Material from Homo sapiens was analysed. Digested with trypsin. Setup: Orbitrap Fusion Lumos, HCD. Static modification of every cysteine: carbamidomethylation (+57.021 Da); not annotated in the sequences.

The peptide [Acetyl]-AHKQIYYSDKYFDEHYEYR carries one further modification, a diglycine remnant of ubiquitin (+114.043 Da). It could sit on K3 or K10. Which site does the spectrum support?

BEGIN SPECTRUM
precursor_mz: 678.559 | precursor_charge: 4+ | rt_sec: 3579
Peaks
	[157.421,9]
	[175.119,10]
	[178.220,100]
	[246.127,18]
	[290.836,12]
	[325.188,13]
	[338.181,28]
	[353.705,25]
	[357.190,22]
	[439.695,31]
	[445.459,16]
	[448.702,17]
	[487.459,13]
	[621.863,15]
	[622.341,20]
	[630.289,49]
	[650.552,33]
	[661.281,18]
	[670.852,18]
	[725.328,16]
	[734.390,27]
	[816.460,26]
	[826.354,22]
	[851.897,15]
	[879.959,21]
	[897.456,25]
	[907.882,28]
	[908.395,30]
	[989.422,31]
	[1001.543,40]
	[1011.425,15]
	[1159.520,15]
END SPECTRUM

On the basis of b5 at 734.390, y13^2 at 907.882 and y14^2 at 989.422, the site that fits is K3, not K10. The position is K3, as in [Acetyl]-AHK[GG]QIYYSDKYFDEHYEYR.

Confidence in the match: firm
Assigned peaks: 175.119 y1; 338.181 y2; 439.695 y6-H2O^2; 448.702 y6^2; 630.289 y4; 661.281 y9^2; 725.328 y10^2; 734.390 b5; 826.354 y12^2; 897.456 b6; 907.882 y13^2; 989.422 y14^2; 1011.425 y7